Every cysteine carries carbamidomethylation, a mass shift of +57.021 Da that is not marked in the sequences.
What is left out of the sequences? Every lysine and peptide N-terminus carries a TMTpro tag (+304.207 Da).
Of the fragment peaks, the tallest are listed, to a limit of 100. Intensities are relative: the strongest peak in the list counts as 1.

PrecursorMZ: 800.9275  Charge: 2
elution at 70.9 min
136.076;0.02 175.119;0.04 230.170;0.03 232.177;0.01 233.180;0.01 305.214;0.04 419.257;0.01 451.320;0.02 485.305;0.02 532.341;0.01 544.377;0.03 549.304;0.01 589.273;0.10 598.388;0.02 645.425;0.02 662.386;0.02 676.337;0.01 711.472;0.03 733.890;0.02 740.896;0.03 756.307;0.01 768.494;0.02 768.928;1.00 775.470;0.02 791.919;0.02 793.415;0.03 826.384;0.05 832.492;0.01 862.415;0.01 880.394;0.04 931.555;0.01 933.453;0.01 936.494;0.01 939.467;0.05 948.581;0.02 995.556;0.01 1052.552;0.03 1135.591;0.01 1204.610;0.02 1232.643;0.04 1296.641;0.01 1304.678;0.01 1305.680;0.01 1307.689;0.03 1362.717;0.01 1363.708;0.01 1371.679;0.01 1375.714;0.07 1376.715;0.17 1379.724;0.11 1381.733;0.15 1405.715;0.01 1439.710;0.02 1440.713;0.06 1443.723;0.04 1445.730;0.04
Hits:
1. PM[+15.9949]ILGYW[+31.9898]NVR 30%
2. P[+15.9949]MILGYW[+31.9898]NVR 10%
3. something unlisted 60%
Positional isomers that this scan does not fully resolve.
Precursor neutral mass: 1599.840 Da
Fragment matches (first sequence):
| m/z | ion |
|---|---|
| 175.119 | y1 |
| 826.384 | y6 |
| 939.467 | y7 |
| 1052.552 | y8 |
| 549.304 | b2 |
| 662.386 | b3 |
| 775.470 | b4 |
| 832.492 | b5 |
| 995.556 | b6 |
| 589.273 | y4-NH3 |
| 1135.591 | y9-CH4SO |
| 485.305 | b2-CH4SO |
| 598.388 | b3-CH4SO |
| 711.472 | b4-CH4SO |
| 768.494 | b5-CH4SO |
| 931.555 | b6-CH4SO |
| 768.928 | p-CH4SO++ |
| 791.919 | p-H2O++ |
| 136.076 | immonium Y |
| 305.214 | whole tag |

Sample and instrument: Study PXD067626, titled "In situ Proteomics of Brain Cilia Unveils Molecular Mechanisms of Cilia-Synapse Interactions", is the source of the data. Sampled organism(s): Mus musculus. Recorded for this sample: extract: streptavidin-enriched biotinylated proteins; fraction: fraction 11. The protease here was trypsin. Fragment ions were generated by HCD.